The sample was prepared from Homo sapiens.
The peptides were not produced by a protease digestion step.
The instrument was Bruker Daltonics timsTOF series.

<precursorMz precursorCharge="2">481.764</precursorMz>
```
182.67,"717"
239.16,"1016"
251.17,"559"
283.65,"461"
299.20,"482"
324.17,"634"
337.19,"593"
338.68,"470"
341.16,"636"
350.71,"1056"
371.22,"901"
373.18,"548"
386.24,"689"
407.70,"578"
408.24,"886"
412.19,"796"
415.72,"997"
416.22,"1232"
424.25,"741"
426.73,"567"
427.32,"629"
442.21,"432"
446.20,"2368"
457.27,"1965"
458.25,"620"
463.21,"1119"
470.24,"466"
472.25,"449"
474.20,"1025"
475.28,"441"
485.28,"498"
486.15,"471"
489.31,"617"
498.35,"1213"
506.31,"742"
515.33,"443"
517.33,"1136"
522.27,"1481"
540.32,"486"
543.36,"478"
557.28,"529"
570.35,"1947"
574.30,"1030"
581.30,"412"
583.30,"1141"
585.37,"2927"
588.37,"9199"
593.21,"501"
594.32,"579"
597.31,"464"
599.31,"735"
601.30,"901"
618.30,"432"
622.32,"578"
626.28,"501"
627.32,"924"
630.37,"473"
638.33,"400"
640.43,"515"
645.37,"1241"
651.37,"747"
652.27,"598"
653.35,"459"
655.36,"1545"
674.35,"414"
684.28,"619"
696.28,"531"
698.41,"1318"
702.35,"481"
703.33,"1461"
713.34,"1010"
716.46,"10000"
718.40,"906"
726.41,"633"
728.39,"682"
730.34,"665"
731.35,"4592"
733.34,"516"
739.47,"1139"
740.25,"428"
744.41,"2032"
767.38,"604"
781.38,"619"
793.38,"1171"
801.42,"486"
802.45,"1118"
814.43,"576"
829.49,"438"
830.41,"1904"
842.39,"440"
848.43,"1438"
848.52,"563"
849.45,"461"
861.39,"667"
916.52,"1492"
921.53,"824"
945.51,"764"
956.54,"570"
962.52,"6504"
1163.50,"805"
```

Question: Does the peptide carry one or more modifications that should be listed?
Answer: Modifications to report: none.

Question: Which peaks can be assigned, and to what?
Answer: 517.33 y5, 588.37 y6, 716.46 y7, 424.25 y8(2+), 446.20 b4, 574.30 b5, 337.19 b6(2+), 744.41 b7, 416.22 b8(2+), 371.22 y4-18, 570.35 y6-18, 829.49 y8-18, 557.28 b5-17, 655.36 b6-18, 726.41 b7-18, 814.43 b8-17, 407.70 b8-17(2+), 962.52 precursor, 299.20 internal AKV, 386.24 internal KVAS

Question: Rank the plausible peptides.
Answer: DMKAKVASL - 99%

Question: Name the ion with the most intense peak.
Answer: The ion y7 gives the peak at m/z 716.46; it corresponds to the last 7 residues (KAKVASL), charge 1+.

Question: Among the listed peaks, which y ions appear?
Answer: y5, y6, y7 and y8.